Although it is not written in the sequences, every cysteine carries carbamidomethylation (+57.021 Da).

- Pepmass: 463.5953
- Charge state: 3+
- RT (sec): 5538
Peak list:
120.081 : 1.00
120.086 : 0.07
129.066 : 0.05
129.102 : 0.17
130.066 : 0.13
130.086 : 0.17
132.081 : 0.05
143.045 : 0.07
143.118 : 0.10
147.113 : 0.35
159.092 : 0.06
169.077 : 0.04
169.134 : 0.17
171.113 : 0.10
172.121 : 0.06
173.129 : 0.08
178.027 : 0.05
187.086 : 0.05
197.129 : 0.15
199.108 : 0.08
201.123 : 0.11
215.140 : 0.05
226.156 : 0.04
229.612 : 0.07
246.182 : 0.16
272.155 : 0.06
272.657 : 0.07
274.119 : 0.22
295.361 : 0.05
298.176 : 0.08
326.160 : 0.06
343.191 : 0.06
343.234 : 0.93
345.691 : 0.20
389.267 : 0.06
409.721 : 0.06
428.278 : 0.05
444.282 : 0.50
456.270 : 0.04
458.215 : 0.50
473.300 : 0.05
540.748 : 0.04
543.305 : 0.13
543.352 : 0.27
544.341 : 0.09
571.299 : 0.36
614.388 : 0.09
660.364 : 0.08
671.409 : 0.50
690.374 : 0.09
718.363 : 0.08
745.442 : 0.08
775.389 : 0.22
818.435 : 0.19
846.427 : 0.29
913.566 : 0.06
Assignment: DWRLFGAVTPVK
Reliability: 0.99
Matched intensity: 82% | Bond coverage: 9 of 11 | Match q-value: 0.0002 | Order not shown by the fragments: D1-R3
What each peak is: {"120.081": "Imm-F", "129.066": "int. GA", "129.102": "y1-H2O", "130.086": "y1-NH3", "143.118": "int. AV-CO", "147.113": "y1", "159.092": "Imm-W", "169.134": "int. PV-CO", "171.113": "int. AV", "172.121": "y3++", "173.129": "int. VT-CO", "197.129": "int. PV", "199.108": "int. TP", "201.123": "int. VT", "229.612": "b3++", "246.182": "y2", "274.119": "a2", "298.176": "int. VTP", "343.234": "y3", "444.282": "y4", "456.270": "int. WRL", "458.215": "b3", "543.305": "a4", "543.352": "y5", "571.299": "b4", "614.388": "y6", "671.409": "y7", "690.374": "a5", "718.363": "b5", "775.389": "b6", "818.435": "a7", "846.427": "b7"}

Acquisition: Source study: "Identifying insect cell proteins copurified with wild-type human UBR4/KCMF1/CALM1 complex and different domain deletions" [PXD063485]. The material is from Trichoplusia ni. Recorded for this sample: strain: High Five cells; material: purified recombinant human UBR4/KCMF1/CALM1 complex with copurified insect proteins; extract: HisTrap affinity and size-exclusion purification. Proteins were digested with Asp-N. Instrument = Orbitrap Exploris 480; fragmentation = HCD.